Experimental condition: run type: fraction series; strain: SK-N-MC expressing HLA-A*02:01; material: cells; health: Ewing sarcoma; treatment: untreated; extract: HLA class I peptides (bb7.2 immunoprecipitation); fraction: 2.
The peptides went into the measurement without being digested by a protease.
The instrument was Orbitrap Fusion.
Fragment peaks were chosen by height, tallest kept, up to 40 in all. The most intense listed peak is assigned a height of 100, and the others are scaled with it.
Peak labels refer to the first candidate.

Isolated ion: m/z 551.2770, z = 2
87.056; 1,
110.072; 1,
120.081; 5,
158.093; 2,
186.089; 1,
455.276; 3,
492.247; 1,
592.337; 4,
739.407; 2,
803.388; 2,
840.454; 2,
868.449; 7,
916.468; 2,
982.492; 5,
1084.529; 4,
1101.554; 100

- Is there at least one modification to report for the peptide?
  None.

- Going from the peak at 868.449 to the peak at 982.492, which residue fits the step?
  A residue mass of 114.043, that of asparagine (N), matches the observed gap of 114.043.

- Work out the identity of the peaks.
  87.056 (a1), 110.072 (H immonium), 120.081 (F immonium), 158.093 (a2), 186.089 (b2), 455.276 (b4), 592.337 (b5), 739.407 (b6), 803.388 (y6), 840.454 (a7), 868.449 (b7), 916.468 (y7), 982.492 (b8), 1101.554 (p)

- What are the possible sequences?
  NAIRHFENT
Confidence: confident, 99%
Other possibilities: none in contention

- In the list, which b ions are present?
  b2, b4, b5, b6, b7 and b8.

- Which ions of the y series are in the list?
  y6 and y7.